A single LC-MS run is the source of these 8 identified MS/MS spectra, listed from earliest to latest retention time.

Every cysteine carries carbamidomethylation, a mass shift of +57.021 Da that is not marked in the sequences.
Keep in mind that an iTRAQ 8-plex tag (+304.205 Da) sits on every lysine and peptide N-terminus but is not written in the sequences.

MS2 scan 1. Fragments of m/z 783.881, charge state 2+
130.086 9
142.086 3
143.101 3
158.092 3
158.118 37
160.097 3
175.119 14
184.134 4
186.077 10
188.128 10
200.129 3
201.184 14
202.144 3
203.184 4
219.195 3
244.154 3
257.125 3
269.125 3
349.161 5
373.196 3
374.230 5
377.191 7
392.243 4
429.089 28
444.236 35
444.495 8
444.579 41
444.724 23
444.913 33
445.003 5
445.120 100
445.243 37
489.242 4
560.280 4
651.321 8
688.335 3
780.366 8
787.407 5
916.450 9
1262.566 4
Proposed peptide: SGSDEVQAGQER (0.90)
Chemical formula: C55[13C]7H103N20[15N]O26
Bond coverage: 7 of 11
Interpreted peaks: 175.119: y1; 489.242: y4; 560.280: y5; 688.335: y6; 787.407: y7; 916.450: y8; 392.243: b1; 651.321: b4; 780.366: b5; 158.092: y1-NH3

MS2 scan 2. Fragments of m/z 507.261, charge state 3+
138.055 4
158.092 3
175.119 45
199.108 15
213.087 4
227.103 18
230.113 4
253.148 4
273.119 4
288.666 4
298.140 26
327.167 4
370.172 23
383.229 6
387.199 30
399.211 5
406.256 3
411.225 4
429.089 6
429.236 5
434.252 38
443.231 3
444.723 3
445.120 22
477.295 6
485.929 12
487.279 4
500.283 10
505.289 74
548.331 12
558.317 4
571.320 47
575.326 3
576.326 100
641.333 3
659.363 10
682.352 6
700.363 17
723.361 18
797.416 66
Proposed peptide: EAAM(+15.99)PEAIPDR (0.99)
Chemical formula: C57[13C]7H106N17[15N]O22S
Bond coverage: 9 of 10
Interpreted peaks: 175.119: y1; 387.199: y3; 500.283: y4; 571.320: y5; 700.363: y6; 797.416: y7; 399.211: y7^2; 434.252: b1; 505.289: b2; 576.326: b3; 723.361: b4; 158.092: y1-NH3; 273.119: y2-NH3; 370.172: y3-NH3; 682.352: y6-H2O; 487.279: b2-H2O; 558.317: b3-H2O; 659.363: b4-CH4SO; 406.256: a1; 477.295: a2; 548.331: a3; 485.929: parent-CH4SO^3; 199.108: internal PE-CO; 213.087: internal PD; 227.103: internal PE; 298.140: internal PEA; 411.225: internal PEAI

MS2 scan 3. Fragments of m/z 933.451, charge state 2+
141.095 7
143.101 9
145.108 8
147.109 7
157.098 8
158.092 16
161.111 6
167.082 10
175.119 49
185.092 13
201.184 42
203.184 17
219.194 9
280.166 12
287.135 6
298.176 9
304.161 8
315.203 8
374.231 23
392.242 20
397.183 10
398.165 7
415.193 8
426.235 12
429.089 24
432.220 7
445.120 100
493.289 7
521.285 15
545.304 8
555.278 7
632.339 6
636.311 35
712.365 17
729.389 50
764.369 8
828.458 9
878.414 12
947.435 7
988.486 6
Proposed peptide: SEDQNCVPSLQER (0.99)
Chemical formula: C68[13C]7H124N23[15N]O29S
Bond coverage: 12 of 12
Interpreted peaks: 175.119: y1; 304.161: y2; 432.220: y3; 545.304: y4; 632.339: y5; 729.389: y6; 828.458: y7; 988.486: y8; 392.242: b1; 521.285: b2; 636.311: b3; 764.369: b4; 878.414: b5; 158.092: y1-NH3; 287.135: y2-NH3; 415.193: y3-NH3; 712.365: y6-NH3; 493.289: a2; 157.098: internal PS-CO; 167.082: internal PS-H2O; 185.092: internal PS; 280.166: internal PSL-H2O; 298.176: internal PSL; 426.235: internal PSLQ; 555.278: internal PSLQE

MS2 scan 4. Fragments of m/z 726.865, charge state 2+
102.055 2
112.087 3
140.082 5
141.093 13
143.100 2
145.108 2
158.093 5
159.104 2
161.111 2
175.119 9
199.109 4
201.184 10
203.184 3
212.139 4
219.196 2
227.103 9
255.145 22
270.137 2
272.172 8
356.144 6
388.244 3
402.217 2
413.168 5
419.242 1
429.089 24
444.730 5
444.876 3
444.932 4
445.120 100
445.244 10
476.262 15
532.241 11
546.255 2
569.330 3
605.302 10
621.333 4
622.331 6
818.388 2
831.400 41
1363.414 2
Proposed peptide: TTDPEEGFPR (0.99)
Chemical formula: C56[13C]7H97N16[15N]O22
Bond coverage: 6 of 9
Interpreted peaks: 175.119: y1; 272.172: y2; 419.242: y3; 476.262: y4; 605.302: y5; 831.400: y7; 622.331: b3; 158.093: y1-NH3; 255.145: y2-NH3; 402.217: y3-NH3; 356.144: internal PEE; 413.168: internal PEEG; 102.055: immonium E; 112.087: immonium R-NH3

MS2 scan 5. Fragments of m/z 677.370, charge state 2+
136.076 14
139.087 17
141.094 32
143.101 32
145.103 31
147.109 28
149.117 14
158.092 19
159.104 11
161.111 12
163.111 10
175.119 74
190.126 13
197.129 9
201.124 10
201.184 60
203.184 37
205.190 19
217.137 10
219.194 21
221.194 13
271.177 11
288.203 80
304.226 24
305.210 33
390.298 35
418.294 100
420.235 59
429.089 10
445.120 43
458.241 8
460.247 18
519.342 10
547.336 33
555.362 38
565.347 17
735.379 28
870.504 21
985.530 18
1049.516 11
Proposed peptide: DISDLM(+15.99)LAR (0.90)
Chemical formula: C50[13C]7H100N15[15N]O19S
Bond coverage: 3 of 8
Interpreted peaks: 175.119: y1; 420.235: b1; 735.379: b4; 158.092: y1-NH3; 555.362: y5-CH4SO; 870.504: y8-CH4SO; 305.210: whole tag

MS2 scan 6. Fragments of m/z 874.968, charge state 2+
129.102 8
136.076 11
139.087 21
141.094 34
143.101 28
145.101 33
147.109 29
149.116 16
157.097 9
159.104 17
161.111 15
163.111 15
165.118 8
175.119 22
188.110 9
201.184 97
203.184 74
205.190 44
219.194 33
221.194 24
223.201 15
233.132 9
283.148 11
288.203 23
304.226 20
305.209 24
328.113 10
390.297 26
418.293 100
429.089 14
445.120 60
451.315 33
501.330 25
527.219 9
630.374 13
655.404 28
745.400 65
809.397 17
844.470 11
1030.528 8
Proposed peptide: LM(+15.99)EDVADGFK (0.90)
Chemical formula: C63[13C]14H125N17[15N]2O24S
Bond coverage: 4 of 9
Interpreted peaks: 451.315: y1; 655.404: y3; 418.293: b1; 809.397: b4; 501.330: b2-CH4SO; 630.374: b3-CH4SO; 745.400: b4-CH4SO; 844.470: b5-CH4SO; 1030.528: b7-CH4SO; 390.297: a1; 305.209: whole tag

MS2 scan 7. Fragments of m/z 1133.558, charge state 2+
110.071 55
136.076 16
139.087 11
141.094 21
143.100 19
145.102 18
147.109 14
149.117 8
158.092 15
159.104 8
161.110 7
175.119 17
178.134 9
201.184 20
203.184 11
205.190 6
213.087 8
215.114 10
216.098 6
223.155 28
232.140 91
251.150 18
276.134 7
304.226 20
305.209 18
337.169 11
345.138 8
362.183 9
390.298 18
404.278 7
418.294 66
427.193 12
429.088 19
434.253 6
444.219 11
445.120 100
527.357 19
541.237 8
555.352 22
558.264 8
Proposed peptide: IHIEDDGSYFQVNPDGR (0.90)
Chemical formula: C92[13C]7H148N27[15N]O33
Bond coverage: 6 of 16
Interpreted peaks: 175.119: y1; 232.140: y2; 444.219: y4; 558.264: y5; 418.294: b1; 555.352: b2; 158.092: y1-NH3; 215.114: y2-NH3; 427.193: y4-NH3; 541.237: y5-NH3; 390.298: a1; 527.357: a2; 213.087: internal PD; 223.155: internal HI-CO; 251.150: internal HI; 276.134: internal FQ; 110.071: immonium H; 136.076: immonium Y; 305.209: whole tag

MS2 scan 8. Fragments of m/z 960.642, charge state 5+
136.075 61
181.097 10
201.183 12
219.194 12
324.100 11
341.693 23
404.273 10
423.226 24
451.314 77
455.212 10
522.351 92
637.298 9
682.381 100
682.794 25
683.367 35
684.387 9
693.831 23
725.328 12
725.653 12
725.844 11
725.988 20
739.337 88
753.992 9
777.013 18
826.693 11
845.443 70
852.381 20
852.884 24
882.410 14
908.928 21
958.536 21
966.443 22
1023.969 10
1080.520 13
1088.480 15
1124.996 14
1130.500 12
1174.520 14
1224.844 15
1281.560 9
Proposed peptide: VSM(+15.99)EDAHNCIPELDNETAM(+15.99)FSVYDGHGGEEVALYCAK (0.90)
Chemical formula: C190[13C]14H312N52[15N]2O71S4
Bond coverage: 12 of 36
Interpreted peaks: 451.314: y1; 522.351: y2; 682.381: y3; 341.693: y3^2; 845.443: y4; 423.226: y4^2; 958.536: y5; 404.273: b1; 882.410: b5; 682.794: b9^2; 739.337: b10^2; 852.381: b12^2; 908.928: b13^2; 966.443: b14^2; 324.100: internal YC; 455.212: internal PELD; 136.075: immonium Y; 852.884: b12^2 M+1

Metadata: Organism of origin: Rattus rattus. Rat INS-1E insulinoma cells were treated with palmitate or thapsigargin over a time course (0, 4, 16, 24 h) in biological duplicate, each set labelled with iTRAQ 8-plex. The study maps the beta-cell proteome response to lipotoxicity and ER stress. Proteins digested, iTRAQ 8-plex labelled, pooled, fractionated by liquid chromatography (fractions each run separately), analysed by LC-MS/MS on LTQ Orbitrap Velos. Sample details: material: INS-1E insulinoma cells; strain: INS-1E. Digestion: trypsin. Instrument: LTQ Orbitrap Velos (fragmentation by HCD).